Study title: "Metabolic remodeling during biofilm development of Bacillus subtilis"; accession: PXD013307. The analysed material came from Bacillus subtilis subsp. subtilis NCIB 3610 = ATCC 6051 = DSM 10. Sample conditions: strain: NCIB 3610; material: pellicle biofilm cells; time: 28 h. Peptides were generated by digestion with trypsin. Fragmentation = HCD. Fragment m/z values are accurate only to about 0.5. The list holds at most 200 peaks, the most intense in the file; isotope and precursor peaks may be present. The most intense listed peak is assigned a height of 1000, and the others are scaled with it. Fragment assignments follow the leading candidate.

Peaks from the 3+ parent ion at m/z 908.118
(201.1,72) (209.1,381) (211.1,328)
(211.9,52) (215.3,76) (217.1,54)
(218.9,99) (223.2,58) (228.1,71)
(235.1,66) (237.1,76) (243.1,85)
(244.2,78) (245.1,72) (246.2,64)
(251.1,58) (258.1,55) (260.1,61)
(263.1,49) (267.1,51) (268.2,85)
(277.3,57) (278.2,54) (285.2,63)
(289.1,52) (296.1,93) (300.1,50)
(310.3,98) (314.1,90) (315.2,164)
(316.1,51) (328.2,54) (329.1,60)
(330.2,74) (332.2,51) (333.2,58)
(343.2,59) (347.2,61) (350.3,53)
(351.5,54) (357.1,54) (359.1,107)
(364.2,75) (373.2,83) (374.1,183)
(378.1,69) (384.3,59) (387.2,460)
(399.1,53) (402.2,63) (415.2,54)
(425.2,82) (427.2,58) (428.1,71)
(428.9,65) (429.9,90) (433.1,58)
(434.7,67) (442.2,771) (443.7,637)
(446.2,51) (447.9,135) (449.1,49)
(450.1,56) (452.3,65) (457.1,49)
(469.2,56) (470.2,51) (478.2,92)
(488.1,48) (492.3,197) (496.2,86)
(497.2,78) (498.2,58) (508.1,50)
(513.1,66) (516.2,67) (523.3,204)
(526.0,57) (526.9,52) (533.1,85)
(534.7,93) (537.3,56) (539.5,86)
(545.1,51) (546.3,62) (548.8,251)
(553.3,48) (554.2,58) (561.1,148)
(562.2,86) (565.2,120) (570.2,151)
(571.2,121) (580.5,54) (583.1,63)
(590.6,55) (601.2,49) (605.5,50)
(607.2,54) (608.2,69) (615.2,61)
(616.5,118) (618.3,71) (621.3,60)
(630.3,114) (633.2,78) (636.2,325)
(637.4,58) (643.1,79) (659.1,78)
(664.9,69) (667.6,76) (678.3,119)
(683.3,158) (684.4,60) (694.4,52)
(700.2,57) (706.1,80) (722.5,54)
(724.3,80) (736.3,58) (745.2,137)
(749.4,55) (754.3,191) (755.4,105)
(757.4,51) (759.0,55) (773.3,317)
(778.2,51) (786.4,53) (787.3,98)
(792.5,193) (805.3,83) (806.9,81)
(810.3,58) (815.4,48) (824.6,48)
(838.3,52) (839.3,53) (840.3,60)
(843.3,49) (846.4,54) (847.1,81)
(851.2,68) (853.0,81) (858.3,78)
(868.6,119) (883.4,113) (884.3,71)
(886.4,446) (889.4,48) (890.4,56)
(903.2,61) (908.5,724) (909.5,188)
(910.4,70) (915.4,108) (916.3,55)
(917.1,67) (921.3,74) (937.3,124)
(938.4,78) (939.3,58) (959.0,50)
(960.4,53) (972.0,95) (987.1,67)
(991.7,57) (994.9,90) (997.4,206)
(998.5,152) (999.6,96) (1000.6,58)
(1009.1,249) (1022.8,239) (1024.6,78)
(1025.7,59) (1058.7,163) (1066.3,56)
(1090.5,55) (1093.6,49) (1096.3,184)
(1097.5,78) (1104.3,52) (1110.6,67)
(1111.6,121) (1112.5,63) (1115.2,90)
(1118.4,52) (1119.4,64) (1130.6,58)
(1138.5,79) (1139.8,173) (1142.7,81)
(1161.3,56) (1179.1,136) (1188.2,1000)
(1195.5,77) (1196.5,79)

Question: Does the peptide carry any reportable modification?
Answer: Yes, the peptide has oxidation on M1.

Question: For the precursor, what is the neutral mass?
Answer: Evaluating 3 × (m/z − 1.00728) gives 2721.332 Da.

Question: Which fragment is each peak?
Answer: y4 = 442.2; y5 = 570.2; y6 = 683.3; y7 = 754.3; y8 = 883.4; y9 = 997.4; y10 = 1110.6; b2 = 218.9; b4 = 447.9; b5 = 561.1; b6 = 724.3; b7 = 838.3; b8 = 937.3; b15(2+) = 806.9; y4-NH3 = 425.2; y6+i = 684.4; y7+i = 755.4; y8+i = 884.3; b8+i = 938.4; y9+i = 998.5

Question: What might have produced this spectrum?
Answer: M(+15.99)ANDIYNVGSTTSELINEALQPGLR [confident, 99%]